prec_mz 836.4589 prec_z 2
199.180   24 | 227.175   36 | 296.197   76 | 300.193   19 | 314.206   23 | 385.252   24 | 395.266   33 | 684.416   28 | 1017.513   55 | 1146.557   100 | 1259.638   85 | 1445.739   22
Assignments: 385.252 (y3); 684.416 (y6); 1017.513 (y9); 1146.557 (y10); 1259.638 (y11); 1445.739 (y13); 227.175 (b2); 314.206 (b3); 296.197 (b3-H2O); 395.266 (b4-H2O); 199.180 (a2); 300.193 (internal-LSV)
Top hit: LLSVIESMDNGKPIR (99%)
Chemical formula: C72H126N20O23S
Monoisotopic mass: 1670.9025 Da
Error: +0.4 ppm
Intensity explained: 100%
Bonds covered: 7 of 14
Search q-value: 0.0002
Order taken from the database: S7-D9, N10-K12, P13-R15

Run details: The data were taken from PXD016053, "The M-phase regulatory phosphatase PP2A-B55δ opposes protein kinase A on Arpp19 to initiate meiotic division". The specimen is from Xenopus laevis. Proteins were proteolysed with trypsin. Measured on Q Exactive Plus.